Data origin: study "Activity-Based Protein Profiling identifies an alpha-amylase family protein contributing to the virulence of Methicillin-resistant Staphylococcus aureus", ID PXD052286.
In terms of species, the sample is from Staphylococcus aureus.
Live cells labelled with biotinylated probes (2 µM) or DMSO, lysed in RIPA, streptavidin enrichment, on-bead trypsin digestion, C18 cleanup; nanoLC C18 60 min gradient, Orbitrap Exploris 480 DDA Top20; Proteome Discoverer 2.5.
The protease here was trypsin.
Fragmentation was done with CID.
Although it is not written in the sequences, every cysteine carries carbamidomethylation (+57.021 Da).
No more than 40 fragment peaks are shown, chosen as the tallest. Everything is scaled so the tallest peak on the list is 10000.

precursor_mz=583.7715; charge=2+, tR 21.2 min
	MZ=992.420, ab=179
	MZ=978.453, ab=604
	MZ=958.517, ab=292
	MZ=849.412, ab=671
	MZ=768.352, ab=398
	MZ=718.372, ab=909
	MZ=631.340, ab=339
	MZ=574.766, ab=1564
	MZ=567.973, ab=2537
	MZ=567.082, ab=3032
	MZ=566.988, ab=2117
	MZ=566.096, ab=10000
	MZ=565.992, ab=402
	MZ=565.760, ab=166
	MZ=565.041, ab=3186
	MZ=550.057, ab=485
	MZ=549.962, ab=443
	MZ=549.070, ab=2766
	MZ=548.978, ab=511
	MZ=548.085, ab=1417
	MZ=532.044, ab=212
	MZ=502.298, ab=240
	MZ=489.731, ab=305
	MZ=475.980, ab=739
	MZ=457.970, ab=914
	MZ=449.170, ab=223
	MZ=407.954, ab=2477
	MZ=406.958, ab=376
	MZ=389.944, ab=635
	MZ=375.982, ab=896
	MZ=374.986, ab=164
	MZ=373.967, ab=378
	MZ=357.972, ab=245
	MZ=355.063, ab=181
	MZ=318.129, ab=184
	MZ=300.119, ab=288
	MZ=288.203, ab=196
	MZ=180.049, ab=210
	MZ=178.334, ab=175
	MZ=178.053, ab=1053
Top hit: STEMSEDVIR
Confidence in the match: 90%
Modifications: none | Chemical formula: C46H79N13O20S | Monoisotopic mass: 1165.5285 Da | Bond coverage: 7 of 9 | Protein match: Formate acetyltransferase (pflB, Q99WZ7) | Location: 205-214 | Specificity: one end was not made by the enzyme | Residues the ladder does not order: S1-T2, D7-V8
Ions assigned:
	MZ=992.420, ab=179, annotation=b9
	MZ=978.453, ab=604, annotation=y8
	MZ=958.517, ab=292, annotation=?
	MZ=849.412, ab=671, annotation=y7
	MZ=768.352, ab=398, annotation=?
	MZ=718.372, ab=909, annotation=y6
	MZ=631.340, ab=339, annotation=y5
	MZ=574.766, ab=1564, annotation=parent-H2O^2+
	MZ=567.973, ab=2537, annotation=?
	MZ=567.082, ab=3032, annotation=?
	MZ=566.988, ab=2117, annotation=?
	MZ=566.096, ab=10000, annotation=?
	MZ=565.992, ab=402, annotation=?
	MZ=565.760, ab=166, annotation=?
	MZ=565.041, ab=3186, annotation=?
	MZ=550.057, ab=485, annotation=?
	MZ=549.962, ab=443, annotation=?
	MZ=549.070, ab=2766, annotation=?
	MZ=548.978, ab=511, annotation=?
	MZ=548.085, ab=1417, annotation=?
	MZ=532.044, ab=212, annotation=?
	MZ=502.298, ab=240, annotation=y4
	MZ=489.731, ab=305, annotation=y8^2+
	MZ=475.980, ab=739, annotation=?
	MZ=457.970, ab=914, annotation=?
	MZ=449.170, ab=223, annotation=b4
	MZ=407.954, ab=2477, annotation=?
	MZ=406.958, ab=376, annotation=?
	MZ=389.944, ab=635, annotation=?
	MZ=375.982, ab=896, annotation=?
	MZ=374.986, ab=164, annotation=?
	MZ=373.967, ab=378, annotation=?
	MZ=357.972, ab=245, annotation=?
	MZ=355.063, ab=181, annotation=?
	MZ=318.129, ab=184, annotation=b3
	MZ=300.119, ab=288, annotation=b3-H2O
	MZ=288.203, ab=196, annotation=y2
	MZ=180.049, ab=210, annotation=?
	MZ=178.334, ab=175, annotation=?
	MZ=178.053, ab=1053, annotation=?